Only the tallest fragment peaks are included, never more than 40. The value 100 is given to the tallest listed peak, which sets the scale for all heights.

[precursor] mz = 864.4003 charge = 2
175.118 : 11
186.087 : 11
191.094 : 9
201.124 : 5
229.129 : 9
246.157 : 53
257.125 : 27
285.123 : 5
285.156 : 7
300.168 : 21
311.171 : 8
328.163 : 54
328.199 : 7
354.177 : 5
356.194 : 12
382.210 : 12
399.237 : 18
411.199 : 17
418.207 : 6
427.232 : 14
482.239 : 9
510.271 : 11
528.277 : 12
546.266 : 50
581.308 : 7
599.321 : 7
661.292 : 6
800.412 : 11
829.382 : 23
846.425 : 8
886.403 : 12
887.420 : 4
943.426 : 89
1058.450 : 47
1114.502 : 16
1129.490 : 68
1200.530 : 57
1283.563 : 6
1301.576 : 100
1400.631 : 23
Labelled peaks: y1 +R at 175.118, y2 +A at 246.157, y4 +GD at 418.207, y5 +Q at 546.266, y6 +D at 661.292, y8 +PA at 829.382, y9 +G at 886.403, y10 +G at 943.426, y11 +D at 1058.450, y12 +A at 1129.490, y13 +A at 1200.530, y14 +T at 1301.576, y15 +V at 1400.631, b4 at 257.125, b5 +A at 328.163, b6 +V at 427.232, b7 +T at 528.277, b8 +A at 599.321, y2-NH3 at 229.129, y14-H2O at 1283.563, b7-H2O at 510.271, b8-H2O at 581.308, a5 at 300.168, a6 at 399.237, int. QG at 186.087, int. VT at 201.124, int. GGAV at 285.156
Candidate peptides:
1. AAGGAVTAADGGPADQGDAR (99%)
PTMs: none
Explained intensity: 86%
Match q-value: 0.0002
Measured neutral mass: 1726.786 Da
Order taken from the database: A1-G4, P13-A14, G17-D18

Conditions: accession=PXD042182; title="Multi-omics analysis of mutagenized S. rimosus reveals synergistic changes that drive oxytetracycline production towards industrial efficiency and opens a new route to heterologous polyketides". In terms of species, the sample is from Streptomyces rimosus subsp. rimosus. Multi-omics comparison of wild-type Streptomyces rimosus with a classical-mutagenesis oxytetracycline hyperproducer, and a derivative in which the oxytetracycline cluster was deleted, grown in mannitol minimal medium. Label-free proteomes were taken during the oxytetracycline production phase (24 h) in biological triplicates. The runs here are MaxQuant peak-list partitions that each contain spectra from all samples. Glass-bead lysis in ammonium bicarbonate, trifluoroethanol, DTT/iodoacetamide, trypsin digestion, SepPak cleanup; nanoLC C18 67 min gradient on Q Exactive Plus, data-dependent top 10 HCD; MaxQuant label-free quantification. Conditions of this sample: material: cells. Proteins were cut into peptides with trypsin. Where isotope peaks gave a fragment's charge, it was converted to its singly charged m/z.